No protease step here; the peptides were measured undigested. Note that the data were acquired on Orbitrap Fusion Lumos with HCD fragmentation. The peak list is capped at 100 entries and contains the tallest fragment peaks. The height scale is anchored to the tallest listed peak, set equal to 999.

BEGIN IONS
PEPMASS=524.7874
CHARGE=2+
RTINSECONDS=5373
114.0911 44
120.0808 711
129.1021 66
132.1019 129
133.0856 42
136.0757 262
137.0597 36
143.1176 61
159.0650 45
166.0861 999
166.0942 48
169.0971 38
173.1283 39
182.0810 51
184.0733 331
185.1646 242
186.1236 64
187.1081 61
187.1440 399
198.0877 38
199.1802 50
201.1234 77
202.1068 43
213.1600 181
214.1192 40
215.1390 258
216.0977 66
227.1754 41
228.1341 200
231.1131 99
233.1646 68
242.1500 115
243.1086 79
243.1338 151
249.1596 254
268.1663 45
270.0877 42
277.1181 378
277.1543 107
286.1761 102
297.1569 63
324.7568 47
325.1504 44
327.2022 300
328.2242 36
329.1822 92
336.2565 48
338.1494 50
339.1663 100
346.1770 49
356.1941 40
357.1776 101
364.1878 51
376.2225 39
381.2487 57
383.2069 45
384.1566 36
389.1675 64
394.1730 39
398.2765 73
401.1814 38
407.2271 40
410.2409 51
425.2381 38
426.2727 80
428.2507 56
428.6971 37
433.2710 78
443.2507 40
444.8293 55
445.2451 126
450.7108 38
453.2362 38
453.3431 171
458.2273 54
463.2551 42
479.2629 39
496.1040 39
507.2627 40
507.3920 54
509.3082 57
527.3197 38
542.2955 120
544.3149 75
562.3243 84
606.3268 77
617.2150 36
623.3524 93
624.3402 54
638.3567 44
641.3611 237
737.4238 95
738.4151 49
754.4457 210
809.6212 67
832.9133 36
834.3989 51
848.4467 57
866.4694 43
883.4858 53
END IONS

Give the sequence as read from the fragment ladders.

For the precursor at m/z 524.7874 in charge state 2+, the neutral mass is 1047.560 Da.

From the N-terminus, the b series, with one proton (1.007) as its origin:
b2 213.1600: +212.1527 = possibly L/I + V (order not shown)
b3 327.2022: +114.0422 = N
b4 426.2727: +99.0705 = V
b5 527.3197: +101.0470 = T
b6 641.3611: +114.0414 = N
b7 754.4457: +113.0846 = L/I
b8 883.4858: +129.0401 = E
Final b -> MH+ less water: 147.07 = F

Putting the steps together: <212.1527>NVTNLEF. This is not a full sequence. Read L as L or I.

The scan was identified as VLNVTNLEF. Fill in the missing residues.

- VL: calculated 212.152, observed 212.1527
Whole peptide: calculated 1047.560 Da, measured 1047.560.

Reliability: 99%
Fragment annotation: 166.0861 -> y1; 120.0808 -> F immonium; 277.1181 -> y2-H2O; 327.2022 -> b3; 185.1646 -> a2; 641.3611 -> b6; 754.4457 -> b7; 213.1600 -> b2; 357.1776 -> internal-NLE; 339.1663 -> internal-NLE-H2O; 737.4238 -> b7-NH3; 623.3524 -> b6-H2O; 329.1822 -> internal-TNL; 426.2727 -> b4; 398.2765 -> a4; 509.3082 -> b5-H2O; 428.2507 -> internal-LNVT; 624.3402 -> b6-NH3; 458.2273 -> internal-TNLE; 883.4858 -> b8; 866.4694 -> b8-NH3; 527.3197 -> b5